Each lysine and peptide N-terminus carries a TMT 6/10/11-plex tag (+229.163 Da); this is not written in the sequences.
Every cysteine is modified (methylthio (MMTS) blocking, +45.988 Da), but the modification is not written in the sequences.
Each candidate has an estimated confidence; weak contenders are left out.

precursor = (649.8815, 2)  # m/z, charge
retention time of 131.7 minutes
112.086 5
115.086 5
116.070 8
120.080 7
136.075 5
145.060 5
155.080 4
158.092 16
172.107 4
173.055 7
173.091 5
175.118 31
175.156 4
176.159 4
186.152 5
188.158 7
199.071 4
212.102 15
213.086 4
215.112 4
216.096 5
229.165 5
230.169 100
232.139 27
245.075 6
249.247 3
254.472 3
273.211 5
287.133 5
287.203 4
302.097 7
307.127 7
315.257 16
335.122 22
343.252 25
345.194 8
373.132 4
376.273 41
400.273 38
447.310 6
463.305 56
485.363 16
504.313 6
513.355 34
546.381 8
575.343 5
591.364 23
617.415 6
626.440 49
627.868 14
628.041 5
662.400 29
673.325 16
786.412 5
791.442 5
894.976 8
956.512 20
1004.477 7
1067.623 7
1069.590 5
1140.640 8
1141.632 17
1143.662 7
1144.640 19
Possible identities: {"LGIIPNTEGR": "confident"}
PTMs: only the fixed ones
Precursor mass error: -5.6 ppm
Explained intensity: 47%
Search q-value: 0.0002
Measured neutral mass: 1297.748 Da
Residues the ladder does not order: P5-E8
Explained peaks: imm R-NH3 (112.086); y1-NH3 (158.092); y1 (175.118); y2-NH3 (215.112); tag ion (230.169); y2 (232.139); a1 (315.257); b1 (343.252); b2 (400.273); a3 (485.363); b3 (513.355); b4 (626.440); y6 (673.325); y7 (786.412); y9 (956.512); b8 (1067.623)

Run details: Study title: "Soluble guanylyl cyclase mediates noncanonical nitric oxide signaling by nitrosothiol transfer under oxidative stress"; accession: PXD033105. Organisms in this study: Mus musculus and Rattus norvegicus. Proteolytic enzyme: trypsin. Instrument | Q Exactive HF.